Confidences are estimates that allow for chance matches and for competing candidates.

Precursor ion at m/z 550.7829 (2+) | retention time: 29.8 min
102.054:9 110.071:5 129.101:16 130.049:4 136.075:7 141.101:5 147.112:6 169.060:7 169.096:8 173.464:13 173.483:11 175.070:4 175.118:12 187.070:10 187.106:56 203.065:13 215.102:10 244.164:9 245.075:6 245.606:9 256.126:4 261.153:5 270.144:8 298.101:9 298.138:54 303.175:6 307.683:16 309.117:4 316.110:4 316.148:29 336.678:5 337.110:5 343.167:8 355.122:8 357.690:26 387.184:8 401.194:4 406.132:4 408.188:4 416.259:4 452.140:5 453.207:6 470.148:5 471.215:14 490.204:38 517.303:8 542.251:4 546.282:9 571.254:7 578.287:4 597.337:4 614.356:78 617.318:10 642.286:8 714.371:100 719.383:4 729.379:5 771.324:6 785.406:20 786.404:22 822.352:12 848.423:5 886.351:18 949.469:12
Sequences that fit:
#1 DSLAPASSQPK - 0.99
Formula: C46H77N13O18 | Theoretical neutral mass: 1099.5510 Da | Share of listed intensity explained: 38% | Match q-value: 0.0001 | Protein: PDZ and LIM domain 7 isoform X2 (ROHU_018838, A0A498N3Z6) | Protein positions: 102-112 | Taxon: Labeo rohita | Order not shown by the fragments: D1-S2, S7-Q9
Assigned peaks:
ion	m/z
y1-H2O	129.101
y1	147.112
a2	175.070
b2	203.065
y2	244.164
int(PAS)	256.126
b3-H2O	298.138
b3	316.148
y7^2	357.690
b4	387.184
int(PASSQ)	471.215
y5	546.282
y6	617.318
y7	714.371
y8	785.406
Looks chimeric with: EGEGDPTLQR, charge 2, m/z 551.26; its peaks: y1 175.118, b2 187.070, y2 303.175, b3 316.110, y3 416.259, y4 517.303, y5 614.356, y6 729.379, y7 786.404

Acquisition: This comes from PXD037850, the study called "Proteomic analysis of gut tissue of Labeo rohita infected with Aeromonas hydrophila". Origin (species): Labeo rohita. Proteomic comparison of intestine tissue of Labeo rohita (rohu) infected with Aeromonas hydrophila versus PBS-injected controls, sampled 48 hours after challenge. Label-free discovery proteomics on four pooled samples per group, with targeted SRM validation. Sample conditions: material: intestine tissue; treatment: vehicle (PBS injection); time: 48 hours post infection. Proteins were cut into peptides with trypsin. MS2 spectra: HCD, acquired on Orbitrap Fusion.